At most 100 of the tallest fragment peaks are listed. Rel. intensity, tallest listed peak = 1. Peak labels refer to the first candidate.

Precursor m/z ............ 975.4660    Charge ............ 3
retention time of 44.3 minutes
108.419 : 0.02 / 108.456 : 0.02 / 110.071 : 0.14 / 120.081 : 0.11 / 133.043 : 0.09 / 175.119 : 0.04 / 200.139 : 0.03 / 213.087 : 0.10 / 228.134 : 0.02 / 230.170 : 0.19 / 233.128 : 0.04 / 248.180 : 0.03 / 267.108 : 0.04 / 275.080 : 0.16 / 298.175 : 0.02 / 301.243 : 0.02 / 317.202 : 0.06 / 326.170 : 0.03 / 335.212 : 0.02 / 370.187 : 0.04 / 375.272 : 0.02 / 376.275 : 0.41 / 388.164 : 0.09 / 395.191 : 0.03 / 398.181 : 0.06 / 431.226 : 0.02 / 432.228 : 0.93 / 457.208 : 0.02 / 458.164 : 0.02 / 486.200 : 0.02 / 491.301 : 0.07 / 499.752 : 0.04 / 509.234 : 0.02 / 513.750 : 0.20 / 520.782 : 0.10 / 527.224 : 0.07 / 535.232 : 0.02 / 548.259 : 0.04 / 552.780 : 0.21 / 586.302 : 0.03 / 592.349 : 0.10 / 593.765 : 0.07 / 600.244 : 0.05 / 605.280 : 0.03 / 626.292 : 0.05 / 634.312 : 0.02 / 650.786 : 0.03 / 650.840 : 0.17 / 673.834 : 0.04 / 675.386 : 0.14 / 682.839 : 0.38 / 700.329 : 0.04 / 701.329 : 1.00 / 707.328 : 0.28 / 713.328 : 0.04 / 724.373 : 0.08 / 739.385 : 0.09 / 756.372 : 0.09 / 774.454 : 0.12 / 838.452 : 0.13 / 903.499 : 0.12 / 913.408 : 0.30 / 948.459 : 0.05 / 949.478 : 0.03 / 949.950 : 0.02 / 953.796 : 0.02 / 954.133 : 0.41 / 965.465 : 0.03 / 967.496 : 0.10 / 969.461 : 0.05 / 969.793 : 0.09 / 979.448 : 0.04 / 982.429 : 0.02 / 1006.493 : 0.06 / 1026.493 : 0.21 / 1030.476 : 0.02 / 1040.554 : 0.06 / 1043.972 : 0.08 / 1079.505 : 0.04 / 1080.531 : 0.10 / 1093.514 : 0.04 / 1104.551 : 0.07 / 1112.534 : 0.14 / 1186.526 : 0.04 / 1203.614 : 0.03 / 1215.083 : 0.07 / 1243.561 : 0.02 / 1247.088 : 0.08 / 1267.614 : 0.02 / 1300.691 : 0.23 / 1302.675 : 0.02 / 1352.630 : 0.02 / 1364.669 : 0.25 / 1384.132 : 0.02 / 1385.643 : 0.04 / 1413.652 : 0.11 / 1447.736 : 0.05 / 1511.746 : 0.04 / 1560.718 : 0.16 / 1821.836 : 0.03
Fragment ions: 110.071 H immonium | 120.081 F immonium | 133.043 C(cam) immonium | 200.139 internal NL-CO | 213.087 internal DP | 228.134 internal NL | 230.170 tag ion | 267.108 internal HE | 275.080 internal C(+57.02)N | 317.202 b1 | 326.170 internal PDI | 376.275 y1 | 388.164 internal IC(+57.02)N | 398.181 internal PYH | 432.228 b2 | 486.200 internal PDIC(+57.02) | 491.301 y2 | 520.782 y7-CH4SO^2 | 527.224 internal PYHE | 535.232 internal C(+57.02)NLF | 552.780 y7^2 | 586.302 b4 | 592.349 y3 | 600.244 internal PDIC(+57.02)N | 626.292 internal PYHEV | 634.312 y8^2 | 650.840 y9-CH4SO^2 | 673.834 y9-H2O^2 | 675.386 y4-CH4SO | 682.839 y9^2 | 701.329 b5 | 713.328 internal PDIC(+57.02)NL | 724.373 y10-CH4SO^2 | 739.385 y4 | 756.372 y10^2 | 774.454 y5-CH4SO | 838.452 y5 | 903.499 y6-CH4SO | 913.408 b7 | 949.478 y6-H2O | 949.950 y13^2 | 954.133 precursor-CH4SO^3 | 967.496 y6 | 969.461 precursor-H2O^3 | 969.793 precursor-NH3^3 | 979.448 b15^2 | 1006.493 y14^2 | 1026.493 b8 | 1040.554 y7-CH4SO | 1043.972 b16^2 | 1080.531 y16-CH4SO^2 | 1093.514 b17^2 | 1104.551 y7 | 1112.534 y16^2 | 1186.526 b9 | 1203.614 y8-CH4SO | 1215.083 y19-CH4SO^2 | 1247.088 y19^2 | 1267.614 y8 | 1364.669 y9 | 1413.652 b11 | 1447.736 y10-CH4SO | 1511.746 y10 | 1560.718 b12
Putative IDs:
- (+229.16)-SDPGDPDIC(+57.02)NLFPYHEVM(+15.99)TDK(+229.16) (secure, 99%)
Modifications: a TMT 6/10/11-plex tag on the N-terminus, carbamidomethylation on C9, oxidation on M18 and a TMT 6/10/11-plex tag on K21; Formula: C122[13C]8H196N28[15N]2O42S2; Protein match: Tryptophan--tRNA ligase (trpS, A0A6P1ZBC1); Organism: Oceanidesulfovibrio marinus; Neutral mass: 2923.376 Da; Residues whose order the peaks leave open: P3-G4, P6-D7, N10-L11

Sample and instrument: Taxon: Oceanidesulfovibrio marinus. Protein cleavage by trypsin. Peptides were fragmented with HCD and the spectra were recorded on Q Exactive Plus.